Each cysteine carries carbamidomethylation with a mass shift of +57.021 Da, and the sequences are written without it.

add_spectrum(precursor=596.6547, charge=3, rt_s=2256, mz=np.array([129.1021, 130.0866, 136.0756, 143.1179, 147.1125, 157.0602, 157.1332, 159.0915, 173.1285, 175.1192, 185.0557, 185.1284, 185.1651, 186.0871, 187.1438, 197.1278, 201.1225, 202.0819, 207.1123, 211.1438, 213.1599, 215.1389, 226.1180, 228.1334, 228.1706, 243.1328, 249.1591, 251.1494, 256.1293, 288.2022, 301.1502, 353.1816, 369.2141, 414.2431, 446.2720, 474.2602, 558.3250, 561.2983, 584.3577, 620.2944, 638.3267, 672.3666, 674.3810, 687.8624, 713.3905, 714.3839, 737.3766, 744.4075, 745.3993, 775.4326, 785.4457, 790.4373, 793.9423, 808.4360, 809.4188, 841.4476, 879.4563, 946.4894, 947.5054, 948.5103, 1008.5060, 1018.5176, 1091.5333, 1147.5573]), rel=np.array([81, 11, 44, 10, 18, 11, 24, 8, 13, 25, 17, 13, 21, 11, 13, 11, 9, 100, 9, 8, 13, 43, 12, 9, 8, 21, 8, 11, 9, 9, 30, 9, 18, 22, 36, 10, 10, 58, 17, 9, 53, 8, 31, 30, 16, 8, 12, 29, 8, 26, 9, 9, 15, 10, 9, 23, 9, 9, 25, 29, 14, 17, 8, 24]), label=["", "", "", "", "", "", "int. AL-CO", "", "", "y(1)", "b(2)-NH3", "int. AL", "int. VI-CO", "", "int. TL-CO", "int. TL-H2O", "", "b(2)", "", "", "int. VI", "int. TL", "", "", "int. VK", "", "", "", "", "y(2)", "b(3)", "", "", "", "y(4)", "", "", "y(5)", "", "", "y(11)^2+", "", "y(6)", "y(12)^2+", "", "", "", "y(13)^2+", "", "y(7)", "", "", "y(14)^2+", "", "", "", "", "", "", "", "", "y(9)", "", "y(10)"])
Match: SNVIVKENETLDSALR
Confidence in the match: confident, 99%
PTMs: none | Chemical formula: C75H130N22O28 | Monoisotopic mass: 1786.9425 Da | Intensity explained: 52%

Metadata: Protease for the digest: trypsin.